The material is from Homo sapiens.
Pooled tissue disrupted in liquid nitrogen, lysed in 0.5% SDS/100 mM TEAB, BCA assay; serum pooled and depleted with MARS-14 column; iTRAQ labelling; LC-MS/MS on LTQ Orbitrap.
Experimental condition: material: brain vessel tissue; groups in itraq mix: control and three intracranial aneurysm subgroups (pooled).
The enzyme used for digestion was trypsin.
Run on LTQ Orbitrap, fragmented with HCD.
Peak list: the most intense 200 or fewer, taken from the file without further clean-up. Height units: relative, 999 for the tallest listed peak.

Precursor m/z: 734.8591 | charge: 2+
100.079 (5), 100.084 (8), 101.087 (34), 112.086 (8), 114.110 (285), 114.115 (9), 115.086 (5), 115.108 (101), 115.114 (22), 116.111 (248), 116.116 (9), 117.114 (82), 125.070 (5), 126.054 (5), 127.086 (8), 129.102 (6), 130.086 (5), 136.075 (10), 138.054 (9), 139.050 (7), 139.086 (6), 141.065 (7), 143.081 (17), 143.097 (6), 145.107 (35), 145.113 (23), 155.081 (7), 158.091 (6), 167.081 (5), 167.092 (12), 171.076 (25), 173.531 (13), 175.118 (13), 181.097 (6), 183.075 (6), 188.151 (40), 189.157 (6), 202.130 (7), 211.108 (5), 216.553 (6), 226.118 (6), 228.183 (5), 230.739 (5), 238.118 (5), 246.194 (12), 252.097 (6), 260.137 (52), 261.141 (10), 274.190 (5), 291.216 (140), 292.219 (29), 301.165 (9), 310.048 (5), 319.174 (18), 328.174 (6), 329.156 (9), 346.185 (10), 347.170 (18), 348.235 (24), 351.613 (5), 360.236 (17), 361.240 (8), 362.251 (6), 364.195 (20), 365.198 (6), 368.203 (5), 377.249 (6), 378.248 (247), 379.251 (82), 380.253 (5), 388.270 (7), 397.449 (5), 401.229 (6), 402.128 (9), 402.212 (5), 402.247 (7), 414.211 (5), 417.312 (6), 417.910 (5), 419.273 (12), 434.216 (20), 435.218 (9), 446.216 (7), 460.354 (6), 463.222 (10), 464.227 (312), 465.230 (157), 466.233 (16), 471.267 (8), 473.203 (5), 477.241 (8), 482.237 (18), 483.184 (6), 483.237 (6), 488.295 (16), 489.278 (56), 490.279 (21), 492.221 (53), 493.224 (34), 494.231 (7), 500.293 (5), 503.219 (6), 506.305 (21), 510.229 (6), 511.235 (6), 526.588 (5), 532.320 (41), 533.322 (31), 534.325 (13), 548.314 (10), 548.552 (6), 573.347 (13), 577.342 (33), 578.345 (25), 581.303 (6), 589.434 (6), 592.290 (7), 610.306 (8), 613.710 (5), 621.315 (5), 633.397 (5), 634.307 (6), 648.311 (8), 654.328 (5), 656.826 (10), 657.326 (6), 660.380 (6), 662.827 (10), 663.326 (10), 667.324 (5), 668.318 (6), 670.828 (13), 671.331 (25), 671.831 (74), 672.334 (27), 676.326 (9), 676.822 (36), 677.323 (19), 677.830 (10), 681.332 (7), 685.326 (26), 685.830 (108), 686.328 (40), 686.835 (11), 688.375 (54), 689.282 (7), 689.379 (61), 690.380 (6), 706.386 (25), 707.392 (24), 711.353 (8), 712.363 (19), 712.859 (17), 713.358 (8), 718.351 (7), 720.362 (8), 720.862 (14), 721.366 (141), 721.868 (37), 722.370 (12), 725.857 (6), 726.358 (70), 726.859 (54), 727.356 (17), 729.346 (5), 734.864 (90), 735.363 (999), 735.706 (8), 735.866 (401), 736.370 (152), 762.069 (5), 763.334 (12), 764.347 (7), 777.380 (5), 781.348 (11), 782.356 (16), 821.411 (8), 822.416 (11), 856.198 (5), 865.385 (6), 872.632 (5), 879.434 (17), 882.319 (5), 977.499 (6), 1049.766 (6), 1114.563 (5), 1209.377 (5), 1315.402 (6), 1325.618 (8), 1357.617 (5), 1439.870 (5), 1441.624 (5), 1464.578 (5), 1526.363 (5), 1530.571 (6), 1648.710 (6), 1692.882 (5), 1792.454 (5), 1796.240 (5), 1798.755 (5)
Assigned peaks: none made
Rank 1: none found